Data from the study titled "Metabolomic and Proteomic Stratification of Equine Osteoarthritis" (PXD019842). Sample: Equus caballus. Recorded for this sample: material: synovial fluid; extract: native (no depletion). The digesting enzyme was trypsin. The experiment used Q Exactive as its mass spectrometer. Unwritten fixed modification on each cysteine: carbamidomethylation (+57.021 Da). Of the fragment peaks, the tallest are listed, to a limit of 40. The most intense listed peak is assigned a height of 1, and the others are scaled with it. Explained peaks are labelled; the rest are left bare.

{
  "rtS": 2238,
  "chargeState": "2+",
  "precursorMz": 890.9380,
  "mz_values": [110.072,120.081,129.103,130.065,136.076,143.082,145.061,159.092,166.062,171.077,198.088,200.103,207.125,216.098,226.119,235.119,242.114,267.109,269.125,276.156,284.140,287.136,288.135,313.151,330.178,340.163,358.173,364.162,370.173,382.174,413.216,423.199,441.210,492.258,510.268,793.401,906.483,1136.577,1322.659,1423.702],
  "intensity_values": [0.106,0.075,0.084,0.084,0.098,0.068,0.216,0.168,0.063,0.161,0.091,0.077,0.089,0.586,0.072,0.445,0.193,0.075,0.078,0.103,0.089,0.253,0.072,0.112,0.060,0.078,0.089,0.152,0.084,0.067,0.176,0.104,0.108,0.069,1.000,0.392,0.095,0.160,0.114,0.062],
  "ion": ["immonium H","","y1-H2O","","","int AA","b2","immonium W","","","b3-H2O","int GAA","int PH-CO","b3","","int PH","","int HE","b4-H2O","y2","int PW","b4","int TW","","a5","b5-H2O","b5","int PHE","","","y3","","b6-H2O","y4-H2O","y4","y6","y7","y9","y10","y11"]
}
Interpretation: SGAAATWTELPWPHEK
Probability correct: 0.99
Mods: none
Chemical formula: C82H117N21O24
Theoretical neutral mass: 1779.8580 Da
Precursor mass error: +1.9 ppm
Share of listed intensity explained: 82%
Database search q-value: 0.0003
From protein: Hemopexin (HPX, F6X1I8)
Protein's organism: Equus caballus
Measured neutral mass: 1779.861 Da
Stretches of unproven order: S1-G2, T8-E9, P11-W12, E15-K16